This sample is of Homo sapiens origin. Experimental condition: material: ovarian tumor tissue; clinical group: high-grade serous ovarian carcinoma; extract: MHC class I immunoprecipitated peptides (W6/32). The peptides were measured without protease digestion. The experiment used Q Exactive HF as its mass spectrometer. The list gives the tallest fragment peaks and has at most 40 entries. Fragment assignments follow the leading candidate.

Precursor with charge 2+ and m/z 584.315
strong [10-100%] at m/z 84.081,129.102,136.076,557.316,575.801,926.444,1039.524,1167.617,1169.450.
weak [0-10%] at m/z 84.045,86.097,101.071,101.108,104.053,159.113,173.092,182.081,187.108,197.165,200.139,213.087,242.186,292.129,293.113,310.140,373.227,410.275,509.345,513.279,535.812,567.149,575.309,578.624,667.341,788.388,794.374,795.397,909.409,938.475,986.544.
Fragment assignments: y1 182.08, y2 310.14, y5 667.34, y6 795.40, y7 926.44, y8 1039.52, b2 242.19, b3 373.23, b8 986.54, y2-H2O 292.13, y2-NH3 293.11, y7-NH3 909.41, a1 101.11, parent-H2O^2+ 575.31, parent-NH3^2+ 575.80, parent 1167.62, imm(Q-NH3) 84.05, imm(K-NH3) 84.08, imm(L/I) 86.10, imm(Q) 101.07, imm(M) 104.05, imm(Y) 136.08
What it could be:
#1 KLMQKTQQY (highly likely)
Elemental formula: C51H86N14O15S
Matched intensity: 60%
Bonds covered: 6 of 8
Source protein: Paraspeckle component 1 (PSPC1, Q8WXF1)
Residues: 247-255
Organism: Homo sapiens
Measured neutral mass: 1166.615 Da
Residues the ladder does not order: K5-Q7